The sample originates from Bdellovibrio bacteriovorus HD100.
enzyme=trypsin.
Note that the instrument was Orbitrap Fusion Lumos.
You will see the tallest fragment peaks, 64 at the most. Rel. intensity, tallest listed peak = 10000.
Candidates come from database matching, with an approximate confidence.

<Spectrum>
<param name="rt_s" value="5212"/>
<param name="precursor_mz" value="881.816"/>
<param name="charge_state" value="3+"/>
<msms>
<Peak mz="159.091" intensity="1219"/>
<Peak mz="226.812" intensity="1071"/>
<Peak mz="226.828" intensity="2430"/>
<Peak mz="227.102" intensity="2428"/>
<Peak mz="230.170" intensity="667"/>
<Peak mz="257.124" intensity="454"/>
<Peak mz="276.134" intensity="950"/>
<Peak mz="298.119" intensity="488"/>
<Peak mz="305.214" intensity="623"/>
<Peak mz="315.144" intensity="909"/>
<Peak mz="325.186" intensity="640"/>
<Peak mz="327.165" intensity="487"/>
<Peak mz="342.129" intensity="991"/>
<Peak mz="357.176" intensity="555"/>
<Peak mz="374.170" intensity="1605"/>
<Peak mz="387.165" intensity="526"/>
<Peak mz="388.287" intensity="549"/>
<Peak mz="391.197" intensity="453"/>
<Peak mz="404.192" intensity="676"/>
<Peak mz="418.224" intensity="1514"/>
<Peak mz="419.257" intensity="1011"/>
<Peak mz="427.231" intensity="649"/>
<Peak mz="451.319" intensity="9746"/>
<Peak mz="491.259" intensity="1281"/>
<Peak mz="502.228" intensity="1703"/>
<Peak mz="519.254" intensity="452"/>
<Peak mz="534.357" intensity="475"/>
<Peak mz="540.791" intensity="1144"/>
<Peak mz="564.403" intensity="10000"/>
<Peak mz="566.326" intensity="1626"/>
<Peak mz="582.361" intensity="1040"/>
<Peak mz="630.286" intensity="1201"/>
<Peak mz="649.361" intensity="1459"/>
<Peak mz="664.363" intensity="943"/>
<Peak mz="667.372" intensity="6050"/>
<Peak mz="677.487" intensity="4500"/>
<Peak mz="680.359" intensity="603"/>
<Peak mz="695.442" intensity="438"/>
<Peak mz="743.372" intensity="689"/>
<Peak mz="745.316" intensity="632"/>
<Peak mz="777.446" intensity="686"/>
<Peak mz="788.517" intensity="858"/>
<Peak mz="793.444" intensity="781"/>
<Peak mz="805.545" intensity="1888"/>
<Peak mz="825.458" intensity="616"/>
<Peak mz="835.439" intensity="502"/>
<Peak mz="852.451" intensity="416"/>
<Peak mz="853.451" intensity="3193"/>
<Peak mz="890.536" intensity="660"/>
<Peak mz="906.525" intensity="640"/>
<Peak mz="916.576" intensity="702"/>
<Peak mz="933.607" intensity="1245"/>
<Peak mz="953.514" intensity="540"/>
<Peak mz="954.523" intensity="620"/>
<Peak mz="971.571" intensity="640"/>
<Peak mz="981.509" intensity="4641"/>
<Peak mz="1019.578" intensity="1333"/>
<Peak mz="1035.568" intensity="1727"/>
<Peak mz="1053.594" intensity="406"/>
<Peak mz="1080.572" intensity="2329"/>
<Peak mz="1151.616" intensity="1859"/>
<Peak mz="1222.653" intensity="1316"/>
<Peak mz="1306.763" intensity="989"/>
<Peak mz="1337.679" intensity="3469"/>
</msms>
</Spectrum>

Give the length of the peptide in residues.
Residue count: 17.

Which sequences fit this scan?
[TMTpro]-NFTWQVAADPEFQQIIK[TMTpro]
Match confidence: confident

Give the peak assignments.
451.319	y1
564.403	y2
677.487	y3
805.545	y4
933.607	y5
1306.763	y8
419.257	b1
566.326	b2
667.372	b3
853.451	b4
981.509	b5
1080.572	b6
1151.616	b7
1222.653	b8
1337.679	b9
788.517	y4-NH3
916.576	y5-NH3
649.361	b3-H2O
835.439	b4-H2O
825.458	a4
953.514	a5
227.102	internal PE
257.124	internal QQ
276.134	internal FQ
315.144	internal WQ
342.129	internal DPE
357.176	internal VAAD
374.170	internal PEF
404.192	internal FQQ
502.228	internal PEFQ
630.286	internal PEFQQ
743.372	internal PEFQQI
159.091	W immonium
305.214	tag ion
954.523	a5 M+1

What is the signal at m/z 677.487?
Peak m/z 677.487 -> y3: the last 3 residues (IIK), charge 1+.